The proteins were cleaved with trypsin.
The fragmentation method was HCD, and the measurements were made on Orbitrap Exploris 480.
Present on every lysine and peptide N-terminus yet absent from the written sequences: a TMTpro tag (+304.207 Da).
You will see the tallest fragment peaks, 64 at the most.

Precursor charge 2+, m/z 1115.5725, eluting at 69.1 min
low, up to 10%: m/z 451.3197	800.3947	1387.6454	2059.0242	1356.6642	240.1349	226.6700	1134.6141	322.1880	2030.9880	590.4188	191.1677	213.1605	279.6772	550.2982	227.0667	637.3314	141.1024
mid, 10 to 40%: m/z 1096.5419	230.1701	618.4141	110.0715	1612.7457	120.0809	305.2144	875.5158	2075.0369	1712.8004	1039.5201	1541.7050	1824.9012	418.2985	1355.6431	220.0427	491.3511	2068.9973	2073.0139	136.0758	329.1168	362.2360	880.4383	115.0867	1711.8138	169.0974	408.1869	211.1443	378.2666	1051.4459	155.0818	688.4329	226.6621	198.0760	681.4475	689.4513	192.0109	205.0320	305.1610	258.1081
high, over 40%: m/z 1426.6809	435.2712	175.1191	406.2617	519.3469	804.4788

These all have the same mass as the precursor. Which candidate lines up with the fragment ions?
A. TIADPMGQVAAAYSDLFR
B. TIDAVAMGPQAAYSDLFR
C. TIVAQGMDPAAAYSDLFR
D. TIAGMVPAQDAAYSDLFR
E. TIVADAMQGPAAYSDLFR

Choice E (TIVADAMQGPAAYSDLFR). For the b and y ions, the match counts are 10 for A, 14 for B, 14 for C, 10 for D and 21 for E.

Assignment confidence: 99%
Explained peaks: 120.0809 -> F immonium, 136.0758 -> Y immonium, 141.1024 -> int. PA-CO, 155.0818 -> int. GP, 169.0974 -> int. PA, 175.1191 -> y1, 213.1605 -> int. IV, 240.1349 -> int. PAA, 258.1081 -> int. ADA, 305.1610 -> y2-NH3, 305.2144 -> cleaved tag, 322.1880 -> y2, 378.2666 -> a1, 406.2617 -> b1, 435.2712 -> y3, 491.3511 -> a2, 519.3469 -> b2, 550.2982 -> y4, 590.4188 -> a3, 618.4141 -> b3, 637.3314 -> y5, 689.4513 -> b4, 800.3947 -> y6, 804.4788 -> b5, 875.5158 -> b6, 1039.5201 -> y9, 1096.5419 -> y10, 1134.6141 -> b8, 1355.6431 -> y12, 1426.6809 -> y13, 1541.7050 -> y14, 1612.7457 -> y15, 1711.8138 -> y16, 1824.9012 -> y17